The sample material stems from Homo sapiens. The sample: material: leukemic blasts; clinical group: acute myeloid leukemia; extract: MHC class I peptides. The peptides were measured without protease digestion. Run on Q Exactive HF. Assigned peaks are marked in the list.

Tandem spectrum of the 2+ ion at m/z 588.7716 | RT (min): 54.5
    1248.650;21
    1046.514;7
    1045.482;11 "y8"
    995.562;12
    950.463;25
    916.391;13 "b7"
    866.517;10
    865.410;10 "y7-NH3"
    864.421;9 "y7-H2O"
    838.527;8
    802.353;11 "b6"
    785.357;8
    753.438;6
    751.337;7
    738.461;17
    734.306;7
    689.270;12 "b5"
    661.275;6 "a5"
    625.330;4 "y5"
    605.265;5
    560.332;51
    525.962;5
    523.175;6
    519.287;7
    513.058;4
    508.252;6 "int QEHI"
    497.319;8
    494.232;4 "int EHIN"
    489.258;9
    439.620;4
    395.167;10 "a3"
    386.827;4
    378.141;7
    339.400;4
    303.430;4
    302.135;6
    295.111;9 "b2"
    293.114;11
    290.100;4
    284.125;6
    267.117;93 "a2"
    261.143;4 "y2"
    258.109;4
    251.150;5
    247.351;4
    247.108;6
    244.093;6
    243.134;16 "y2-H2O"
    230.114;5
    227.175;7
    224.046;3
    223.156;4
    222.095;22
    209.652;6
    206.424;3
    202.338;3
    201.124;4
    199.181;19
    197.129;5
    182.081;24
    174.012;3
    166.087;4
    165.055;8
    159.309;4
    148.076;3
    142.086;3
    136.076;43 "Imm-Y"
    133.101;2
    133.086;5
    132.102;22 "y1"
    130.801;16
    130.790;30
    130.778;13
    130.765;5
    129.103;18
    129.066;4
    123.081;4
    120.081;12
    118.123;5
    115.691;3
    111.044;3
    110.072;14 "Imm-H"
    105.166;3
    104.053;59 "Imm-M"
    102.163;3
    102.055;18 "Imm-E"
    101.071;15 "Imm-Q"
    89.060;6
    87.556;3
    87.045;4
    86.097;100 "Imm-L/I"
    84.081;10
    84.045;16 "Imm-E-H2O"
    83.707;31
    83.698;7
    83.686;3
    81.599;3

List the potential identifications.
MYQEHINEI (prob. 0.99)

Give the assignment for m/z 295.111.
The ion observed at m/z 295.111 is b2. It represents the first 2 residues (MY), charge 1+.

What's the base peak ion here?
The peak at m/z 86.097 is assigned to Imm-L/I, which represents the immonium ion of leucine or isoleucine.

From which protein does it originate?
DNA polymerase epsilon catalytic subunit A (POLE, Q07864), residues 1406 to 1414.